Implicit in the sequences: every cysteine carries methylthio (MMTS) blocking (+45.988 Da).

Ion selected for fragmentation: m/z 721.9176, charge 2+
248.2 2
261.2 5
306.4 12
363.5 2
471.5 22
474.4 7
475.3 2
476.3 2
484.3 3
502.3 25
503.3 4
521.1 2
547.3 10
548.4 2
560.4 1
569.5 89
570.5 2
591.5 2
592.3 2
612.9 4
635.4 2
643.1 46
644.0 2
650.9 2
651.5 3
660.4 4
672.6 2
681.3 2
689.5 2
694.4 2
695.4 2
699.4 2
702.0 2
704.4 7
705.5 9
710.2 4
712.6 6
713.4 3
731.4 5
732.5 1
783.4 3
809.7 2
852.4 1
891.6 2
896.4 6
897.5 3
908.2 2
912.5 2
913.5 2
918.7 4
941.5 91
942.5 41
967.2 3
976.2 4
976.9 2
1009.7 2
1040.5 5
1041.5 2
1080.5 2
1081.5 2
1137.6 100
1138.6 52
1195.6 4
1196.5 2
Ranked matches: {"TGFPVPIAIALDTK": "99%"}
Molecular formula: C68H111N15O19
Theoretical neutral mass: 1441.8181 Da
Peak assignments: 1137.6 y11; 941.5 y9; 569.5 y11++; 1138.6 y11 isotope; 643.1 y12++; 942.5 y9 isotope; 502.3 b5; 471.5 y9++; 306.4 b3; 547.3 y5; 474.4 a5; 896.4 b9; 731.4 y7; 1040.5 y10; 660.4 y6; 503.3 b5 isotope; 1195.6 b12; 484.3 b5-H2O; 897.5 b9 isotope; 783.4 b8; 694.4 b7-H2O; 548.4 y5 isotope; 1080.5 b11; 1196.5 b12 isotope; 1041.5 y10 isotope; 1081.5 b11 isotope; 732.5 y7 isotope

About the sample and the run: Organism: Bemisia tabaci. Recorded for this sample: material: whole adult insects; medium: cotton seedlings. Digestion protease: trypsin. Measurements were performed with LTQ Orbitrap Velos as the instrument. Fragment masses are of low resolution, good to about 0.5 m/z.